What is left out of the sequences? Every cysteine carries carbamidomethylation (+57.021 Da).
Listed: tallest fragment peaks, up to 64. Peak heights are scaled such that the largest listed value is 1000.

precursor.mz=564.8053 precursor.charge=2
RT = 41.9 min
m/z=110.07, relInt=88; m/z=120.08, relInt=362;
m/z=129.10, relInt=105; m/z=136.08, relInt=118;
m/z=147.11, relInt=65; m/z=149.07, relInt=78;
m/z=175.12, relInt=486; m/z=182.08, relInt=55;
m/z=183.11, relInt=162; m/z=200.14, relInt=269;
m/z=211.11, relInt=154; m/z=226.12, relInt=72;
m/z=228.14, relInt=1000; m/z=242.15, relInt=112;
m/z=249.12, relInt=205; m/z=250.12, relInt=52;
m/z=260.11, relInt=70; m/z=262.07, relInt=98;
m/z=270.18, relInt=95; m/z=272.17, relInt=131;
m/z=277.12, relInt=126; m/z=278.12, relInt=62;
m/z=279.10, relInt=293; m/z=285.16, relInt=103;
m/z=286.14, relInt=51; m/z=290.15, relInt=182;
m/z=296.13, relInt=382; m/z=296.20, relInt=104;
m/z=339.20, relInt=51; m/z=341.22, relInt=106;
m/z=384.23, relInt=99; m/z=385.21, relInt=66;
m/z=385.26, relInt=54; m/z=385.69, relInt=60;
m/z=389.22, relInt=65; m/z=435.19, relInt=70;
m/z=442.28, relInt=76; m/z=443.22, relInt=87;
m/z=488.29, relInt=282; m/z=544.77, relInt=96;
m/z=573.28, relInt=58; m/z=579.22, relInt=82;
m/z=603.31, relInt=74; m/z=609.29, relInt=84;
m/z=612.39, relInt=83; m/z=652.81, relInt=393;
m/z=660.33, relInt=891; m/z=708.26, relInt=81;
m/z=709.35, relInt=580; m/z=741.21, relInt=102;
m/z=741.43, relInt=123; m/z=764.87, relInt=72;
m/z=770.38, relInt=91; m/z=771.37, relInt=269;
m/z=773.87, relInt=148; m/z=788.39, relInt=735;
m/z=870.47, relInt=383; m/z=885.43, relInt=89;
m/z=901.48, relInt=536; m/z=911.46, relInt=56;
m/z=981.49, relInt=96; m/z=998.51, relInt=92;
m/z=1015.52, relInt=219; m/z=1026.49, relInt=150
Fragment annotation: 175.12 [y1 +R], 290.15 [y2 +D], 389.22 [y3 +V], 488.29 [y4 +V], 603.31 [y5 +D], 660.33 [y6 +G], 788.39 [y7 +Q], 901.48 [y8 +I], 1015.52 [y9 +N], 228.14 [b2 +IN], 341.22 [b3 +I], 770.38 [y7-H2O], 771.37 [y7-NH3], 385.69 [y7-H2O²⁺], 211.11 [b2-NH3], 200.14 [a2], 242.15 [internal IQ]
Candidate: INIQGDVVDR [very strong, 99%]
Modified residues: none
Theoretical neutral mass: 1127.5935 Da
Mass error: +2.3 ppm
Intensity explained: 47%
Backbone bonds with an ion: 9 of 9
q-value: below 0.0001
From protein: Alpha-adducin (ADD1, A0A6J2DE88)
Residues: 200-209
Organism: Zalophus californianus

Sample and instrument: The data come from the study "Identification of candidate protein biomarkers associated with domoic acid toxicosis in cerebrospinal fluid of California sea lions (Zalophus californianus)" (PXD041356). The sample analysed here came from Zalophus californianus. Conditions of this sample: material: cerebrospinal fluid; setting: stranded animals in rehabilitation, collected post-mortem. Cleavage enzyme: trypsin. Spectra from Orbitrap Fusion Lumos.